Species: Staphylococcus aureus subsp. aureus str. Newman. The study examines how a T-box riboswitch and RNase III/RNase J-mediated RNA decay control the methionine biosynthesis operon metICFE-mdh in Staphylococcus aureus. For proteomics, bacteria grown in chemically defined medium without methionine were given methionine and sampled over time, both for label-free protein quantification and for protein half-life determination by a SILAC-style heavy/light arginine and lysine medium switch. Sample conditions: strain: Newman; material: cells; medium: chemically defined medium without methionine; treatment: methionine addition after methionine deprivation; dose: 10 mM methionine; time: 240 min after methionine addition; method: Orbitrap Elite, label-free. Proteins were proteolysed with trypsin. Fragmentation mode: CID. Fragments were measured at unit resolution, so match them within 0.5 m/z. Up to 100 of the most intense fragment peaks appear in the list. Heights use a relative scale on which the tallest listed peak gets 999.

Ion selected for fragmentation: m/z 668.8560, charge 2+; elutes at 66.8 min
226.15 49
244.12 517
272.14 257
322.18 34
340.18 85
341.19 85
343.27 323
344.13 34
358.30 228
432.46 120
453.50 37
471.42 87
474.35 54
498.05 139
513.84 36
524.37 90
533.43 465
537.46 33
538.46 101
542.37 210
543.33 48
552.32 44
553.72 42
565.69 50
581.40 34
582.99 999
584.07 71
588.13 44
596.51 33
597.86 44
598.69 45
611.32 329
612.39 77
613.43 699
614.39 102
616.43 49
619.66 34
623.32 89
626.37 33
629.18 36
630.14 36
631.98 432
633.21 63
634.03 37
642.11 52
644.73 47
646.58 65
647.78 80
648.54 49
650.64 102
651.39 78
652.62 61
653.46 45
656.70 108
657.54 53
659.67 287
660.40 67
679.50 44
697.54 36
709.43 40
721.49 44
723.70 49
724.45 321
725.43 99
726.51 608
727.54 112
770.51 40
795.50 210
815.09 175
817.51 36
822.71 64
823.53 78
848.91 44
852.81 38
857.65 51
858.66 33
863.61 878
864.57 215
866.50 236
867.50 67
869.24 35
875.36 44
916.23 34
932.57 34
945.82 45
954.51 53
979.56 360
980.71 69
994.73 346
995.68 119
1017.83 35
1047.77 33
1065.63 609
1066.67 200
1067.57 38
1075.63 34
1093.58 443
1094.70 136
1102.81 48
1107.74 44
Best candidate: (cam)-DVAMHIAAINPK (moderate); D(cam)VAMHIAAINPK (very weak)
Taxon: Staphylococcus aureus; Precursor neutral mass: 1335.697 Da
Fragment ions (best match):
358.30	y3
471.42	y4
542.37	y5
613.43	y6
726.51	y7
863.61	y8
432.46	y8^2+
994.73	y9
498.05	y9^2+
1065.63	y10
533.43	y10^2+
582.99	y11^2+
272.14	b2
343.27	b3
474.35	b4
611.32	b5
724.45	b6
795.50	b7
866.50	b8
979.56	b9
1093.58	b10
340.18	y3-H2O
524.37	y5-H2O
1075.63	b10-H2O
244.12	a2 or y2
543.33	y5 M+1
612.39	b5 M+1
614.39	y6 M+1
725.43	b6 M+1
727.54	y7 M+1
864.57	y8 M+1
867.50	b8 M+1
980.71	b9 M+1
995.68	y9 M+1
1066.67	y10 M+1
1094.70	b10 M+1